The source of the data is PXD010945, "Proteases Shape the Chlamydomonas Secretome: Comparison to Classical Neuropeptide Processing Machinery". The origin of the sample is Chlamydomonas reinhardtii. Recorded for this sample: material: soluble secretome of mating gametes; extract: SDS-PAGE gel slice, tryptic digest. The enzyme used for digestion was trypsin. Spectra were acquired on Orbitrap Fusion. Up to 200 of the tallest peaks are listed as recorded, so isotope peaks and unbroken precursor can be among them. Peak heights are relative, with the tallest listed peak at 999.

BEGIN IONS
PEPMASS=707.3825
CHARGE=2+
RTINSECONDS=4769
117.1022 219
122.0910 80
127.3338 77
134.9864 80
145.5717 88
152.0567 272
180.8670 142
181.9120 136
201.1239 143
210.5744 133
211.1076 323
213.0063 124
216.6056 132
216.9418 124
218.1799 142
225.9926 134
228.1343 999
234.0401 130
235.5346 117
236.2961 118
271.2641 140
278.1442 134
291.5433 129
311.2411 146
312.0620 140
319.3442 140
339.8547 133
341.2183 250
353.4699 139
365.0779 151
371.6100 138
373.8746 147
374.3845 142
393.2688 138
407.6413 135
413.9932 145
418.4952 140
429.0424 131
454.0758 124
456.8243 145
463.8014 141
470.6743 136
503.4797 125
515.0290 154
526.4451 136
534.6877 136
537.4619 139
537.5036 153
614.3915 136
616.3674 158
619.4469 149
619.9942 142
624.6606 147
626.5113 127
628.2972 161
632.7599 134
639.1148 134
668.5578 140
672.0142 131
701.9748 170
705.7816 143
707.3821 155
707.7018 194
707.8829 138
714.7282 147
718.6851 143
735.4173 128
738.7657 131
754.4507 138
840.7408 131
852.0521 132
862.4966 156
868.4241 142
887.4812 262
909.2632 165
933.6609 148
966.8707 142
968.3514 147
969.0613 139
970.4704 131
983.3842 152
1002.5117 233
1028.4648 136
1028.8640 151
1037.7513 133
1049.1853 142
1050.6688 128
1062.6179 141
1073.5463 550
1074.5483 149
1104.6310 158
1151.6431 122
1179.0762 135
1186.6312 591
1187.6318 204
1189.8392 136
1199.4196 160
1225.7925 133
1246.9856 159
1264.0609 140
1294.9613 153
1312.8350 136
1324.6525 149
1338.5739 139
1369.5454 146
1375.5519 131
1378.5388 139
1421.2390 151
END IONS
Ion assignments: 211.1076 -> b2-17 | 228.1343 -> b2 | 341.2183 -> b3 | 616.3674 -> y6 | 707.3821 -> prec^2+ | 707.8829 -> prec^2+ M+1 | 887.4812 -> y9 | 1002.5117 -> y10 | 1073.5463 -> y11 | 1074.5483 -> y11 M+1 | 1186.6312 -> y12 | 1187.6318 -> y12 M+1
Call: VQIADAEAAVAEVK
How sure: fairly confident
Calculated monoisotopic mass: 1412.7511 Da | Matched intensity: 23% | Cleavages seen: 5 of 13 | Stretches of unproven order: V1-Q2, A6-A8, A9-K14